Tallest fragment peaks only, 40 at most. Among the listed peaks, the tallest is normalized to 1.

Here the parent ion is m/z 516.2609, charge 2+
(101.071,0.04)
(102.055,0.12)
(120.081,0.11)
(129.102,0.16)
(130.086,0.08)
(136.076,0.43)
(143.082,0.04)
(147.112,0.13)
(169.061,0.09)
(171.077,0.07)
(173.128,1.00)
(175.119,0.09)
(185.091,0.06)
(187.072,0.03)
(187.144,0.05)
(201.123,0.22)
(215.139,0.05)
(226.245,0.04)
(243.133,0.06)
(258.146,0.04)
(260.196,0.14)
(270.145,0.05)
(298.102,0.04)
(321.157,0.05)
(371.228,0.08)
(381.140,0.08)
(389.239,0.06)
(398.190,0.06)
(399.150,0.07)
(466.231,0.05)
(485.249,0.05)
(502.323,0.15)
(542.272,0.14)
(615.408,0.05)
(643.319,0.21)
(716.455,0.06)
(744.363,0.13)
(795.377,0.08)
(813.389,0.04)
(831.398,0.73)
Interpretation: SLSTTGFYR
ID confidence: 0.99
Also possible: none close
Modified residues: none
Formula: C46H70N12O15
Mass error: -1.1 ppm
Explained intensity: 62%
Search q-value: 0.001
Precursor neutral mass: 1030.507 Da
Order not fixed by the main ion series: S1-L2, F7-Y8
Peak identities: 120.081 (imm(F)), 136.076 (imm(Y)), 173.128 (a2), 175.119 (y1), 201.123 (b2), 270.145 (b3-H2O), 321.157 (y2-NH3), 485.249 (y3), 542.272 (y4), 643.319 (y5), 744.363 (y6), 813.389 (y7-H2O), 831.398 (y7)

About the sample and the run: Proteins were proteolysed with trypsin. The instrument in this experiment was Orbitrap Exploris 480.